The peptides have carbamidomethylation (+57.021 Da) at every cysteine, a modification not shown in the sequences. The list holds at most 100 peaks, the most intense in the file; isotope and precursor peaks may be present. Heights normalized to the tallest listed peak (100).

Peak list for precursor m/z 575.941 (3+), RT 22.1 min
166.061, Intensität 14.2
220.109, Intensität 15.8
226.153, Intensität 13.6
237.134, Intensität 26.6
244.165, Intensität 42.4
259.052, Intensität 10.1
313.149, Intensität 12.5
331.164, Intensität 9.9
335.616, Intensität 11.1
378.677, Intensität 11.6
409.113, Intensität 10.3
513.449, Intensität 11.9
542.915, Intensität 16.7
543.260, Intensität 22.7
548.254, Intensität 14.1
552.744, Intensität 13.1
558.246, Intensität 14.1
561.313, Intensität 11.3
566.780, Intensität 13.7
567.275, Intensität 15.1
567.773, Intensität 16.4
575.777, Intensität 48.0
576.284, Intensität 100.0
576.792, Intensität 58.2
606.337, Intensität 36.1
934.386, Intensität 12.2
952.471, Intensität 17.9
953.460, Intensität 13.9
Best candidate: VHDSHPTNMTPQHPK - fairly confident
Modifications: none
Chemical formula: C73H112N24O23S
Calculated mass: 1724.8053 Da
Matched intensity: 36%
Bonds covered: 4 of 14
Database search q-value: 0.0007
Protein match: Protein hinderin (KIAA1328, Q86T90)
Location: 315-329
Neutral mass: 1724.801 Da
Stretches of unproven order: V1-H2, D3-T7, N8-T10, P11-H13, P14-K15
Peak assignments: 226.153 (y2-H2O), 237.134 (b2), 244.165 (y2), 313.149 (PTN internal), 378.677 (b7-H2O++), 558.246 (b5-H2O), 566.780 (y10-H2O++), 567.275 (y10-NH3++), 567.773 (y10-NH3++ isotope), 606.337 (y5), 952.471 (y8)

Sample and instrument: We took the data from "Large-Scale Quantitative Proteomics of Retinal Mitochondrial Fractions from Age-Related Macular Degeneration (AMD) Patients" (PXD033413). Organism: Homo sapiens. Conditions of this sample: material: retinal pigment epithelium, organelle-enriched fraction; clinical group: early AMD (Minnesota Grading System stage 2). Enzyme: trypsin. The data come from Orbitrap Fusion Lumos.